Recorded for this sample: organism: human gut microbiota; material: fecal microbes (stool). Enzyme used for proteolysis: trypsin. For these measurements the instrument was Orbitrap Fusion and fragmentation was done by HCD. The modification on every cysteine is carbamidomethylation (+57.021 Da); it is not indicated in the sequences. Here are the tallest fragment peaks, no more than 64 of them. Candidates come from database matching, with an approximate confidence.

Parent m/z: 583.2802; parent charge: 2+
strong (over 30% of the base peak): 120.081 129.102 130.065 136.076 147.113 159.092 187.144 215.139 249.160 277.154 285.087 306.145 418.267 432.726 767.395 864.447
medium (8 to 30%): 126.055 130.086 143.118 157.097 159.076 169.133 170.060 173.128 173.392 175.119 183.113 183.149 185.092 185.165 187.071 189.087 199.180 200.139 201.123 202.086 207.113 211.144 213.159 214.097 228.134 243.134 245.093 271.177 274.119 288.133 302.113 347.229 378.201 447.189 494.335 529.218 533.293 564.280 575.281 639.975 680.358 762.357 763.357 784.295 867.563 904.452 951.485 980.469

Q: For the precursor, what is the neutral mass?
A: That works out to 1164.546 Da: (m/z − 1.00728) × 2.

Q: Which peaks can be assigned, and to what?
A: y1 +K (147.113) | y3 +SI (347.229) | y4 +A (418.267) | y5 +D (533.293) | y6 +F (680.358) | y7 +S (767.395) | y8 +P (864.447) | y8²⁺ (432.726) | b2 +WD (302.113) | y1-H2O (129.102) | y1-NH3 (130.086) | a2 (274.119) | internal DPSF (447.189) | Imm-F (120.081) | Imm-W (159.092)

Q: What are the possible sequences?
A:
- WDPSFDASIK (confidence 99%)

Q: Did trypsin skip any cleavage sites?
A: It has none.

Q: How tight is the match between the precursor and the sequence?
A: The m/z calculates to 583.2798, so the error is +0.6 ppm.

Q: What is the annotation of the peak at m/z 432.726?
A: It is y8²⁺ at m/z 432.726: the last 8 residues (PSFDASIK), charge 2+.